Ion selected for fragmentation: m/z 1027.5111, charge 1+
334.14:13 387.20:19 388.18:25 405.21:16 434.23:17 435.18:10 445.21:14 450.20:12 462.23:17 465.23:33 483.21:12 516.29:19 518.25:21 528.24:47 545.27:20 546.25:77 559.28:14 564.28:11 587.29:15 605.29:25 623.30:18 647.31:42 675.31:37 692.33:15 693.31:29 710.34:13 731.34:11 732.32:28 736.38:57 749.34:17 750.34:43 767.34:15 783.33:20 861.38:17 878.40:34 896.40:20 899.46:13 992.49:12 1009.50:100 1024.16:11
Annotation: 465.23 = y(4), 623.30 = y(6) +GT, 736.38 = y(7) +L, 405.21 = b(3) +QYL, 462.23 = b(4) +G, 710.34 = b(6) +TF, 896.40 = b(8) +GE, 605.29 = y(6)-H2O, 545.27 = b(5)-H2O, 546.25 = b(5)-NH3, 692.33 = b(6)-H2O, 693.31 = b(6)-NH3, 750.34 = b(7)-NH3, 878.40 = b(8)-H2O, 1009.50 = parent-H2O, 334.14 = internal-FGE, 435.18 = internal-TFGE
Possible identities:
* QYLGTFGEL (confidence 99%)
Modified residues: none; Cleavages seen: 6 of 8; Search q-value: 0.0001; Protein match: Dihydropyrimidine dehydrogenase [NADP(+)] (DPYD, Q12882); Organism: Homo sapiens

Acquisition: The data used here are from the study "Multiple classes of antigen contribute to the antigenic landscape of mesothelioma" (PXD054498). Sampled organism(s): Homo sapiens. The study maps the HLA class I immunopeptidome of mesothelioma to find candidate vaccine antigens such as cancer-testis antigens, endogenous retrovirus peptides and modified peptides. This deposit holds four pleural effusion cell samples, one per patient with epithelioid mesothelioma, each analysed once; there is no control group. Conditions of this sample: material: pleural effusion cells; clinical group: epithelioid malignant pleural mesothelioma; extract: HLA class I peptides (W6/32 immunoprecipitation). The analysis was done without digesting the sample with a protease. Mass spectrometer: Bruker Daltonics timsTOF series.